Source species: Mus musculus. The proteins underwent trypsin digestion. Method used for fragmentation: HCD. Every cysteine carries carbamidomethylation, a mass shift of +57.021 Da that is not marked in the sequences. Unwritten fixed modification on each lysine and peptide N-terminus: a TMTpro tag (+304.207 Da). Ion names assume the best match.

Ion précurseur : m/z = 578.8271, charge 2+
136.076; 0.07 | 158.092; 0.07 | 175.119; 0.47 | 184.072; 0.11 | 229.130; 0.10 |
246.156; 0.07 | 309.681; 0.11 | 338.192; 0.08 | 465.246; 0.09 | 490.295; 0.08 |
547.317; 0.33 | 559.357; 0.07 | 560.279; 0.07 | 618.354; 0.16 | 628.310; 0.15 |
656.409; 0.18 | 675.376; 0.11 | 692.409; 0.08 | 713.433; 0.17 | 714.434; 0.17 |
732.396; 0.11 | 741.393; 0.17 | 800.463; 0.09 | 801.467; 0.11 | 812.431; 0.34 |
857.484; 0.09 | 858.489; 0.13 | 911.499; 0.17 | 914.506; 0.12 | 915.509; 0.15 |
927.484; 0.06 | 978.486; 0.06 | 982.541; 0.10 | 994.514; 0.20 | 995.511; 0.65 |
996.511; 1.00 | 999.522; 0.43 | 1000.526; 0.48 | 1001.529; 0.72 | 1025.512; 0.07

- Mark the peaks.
  175.119 y1, 812.431 b4, 911.499 b5, 741.393 b3, 628.310 b2, 229.130 y2-NH3, 982.541 b6, 465.246 b1, 692.409 y6, 338.192 y6-NH3++, 246.156 y2, 136.076 imm. Y, 158.092 y1-NH3

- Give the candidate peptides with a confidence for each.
  CYIAVAR
Estimated probability: 99%

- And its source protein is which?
  Heat shock 70 kDa protein 4L (Hspa4l, P48722), residues 13 to 19; it is shared, with other genes numbering 1.